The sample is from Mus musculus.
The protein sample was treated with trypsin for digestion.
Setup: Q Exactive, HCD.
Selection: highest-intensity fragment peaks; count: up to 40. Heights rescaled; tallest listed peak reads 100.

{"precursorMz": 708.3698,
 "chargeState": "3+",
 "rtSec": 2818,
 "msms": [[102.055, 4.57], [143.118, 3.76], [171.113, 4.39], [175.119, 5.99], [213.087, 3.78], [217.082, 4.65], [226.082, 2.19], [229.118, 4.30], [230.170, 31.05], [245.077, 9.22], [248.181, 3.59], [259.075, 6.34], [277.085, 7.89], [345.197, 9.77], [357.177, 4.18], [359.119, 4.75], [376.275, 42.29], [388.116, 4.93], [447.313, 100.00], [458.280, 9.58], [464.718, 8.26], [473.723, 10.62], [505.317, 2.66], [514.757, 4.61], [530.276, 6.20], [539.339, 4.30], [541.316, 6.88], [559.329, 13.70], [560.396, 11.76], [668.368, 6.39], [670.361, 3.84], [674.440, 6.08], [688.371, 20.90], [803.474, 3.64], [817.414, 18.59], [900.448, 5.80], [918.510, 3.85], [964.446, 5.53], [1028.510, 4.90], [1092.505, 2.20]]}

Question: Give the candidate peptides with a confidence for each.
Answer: [TMT6plex]-N[Deamidated]LTEEM[Oxidation]AGLDENIAK[TMT6plex]
Estimated probability: 99%

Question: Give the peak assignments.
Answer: 102.06 [immonium E], 143.12 [int(GL-CO)], 171.11 [int(GL)], 217.08 [int(DE-CO)], 229.12 [int(LD)], 230.17 [tag ion], 245.08 [int(DE)], 259.08 [int(EM[Oxidation]-H2O)], 277.09 [int(EM[Oxidation])], 345.20 [b1], 357.18 [int(ENI)], 359.12 [int(DEN)], 376.28 [y1], 447.31 [y2], 458.28 [b2], 541.32 [b3-H2O], 559.33 [b3], 560.40 [y3], 670.36 [b4-H2O], 674.44 [y4], 688.37 [b4], 803.47 [y5], 817.41 [b5], 900.45 [b6-CH4SO], 918.51 [y6], 964.45 [b6], 1028.51 [b8-CH4SO], 1092.51 [b8]

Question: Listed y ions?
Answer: y1, y2, y3, y4, y5 and y6.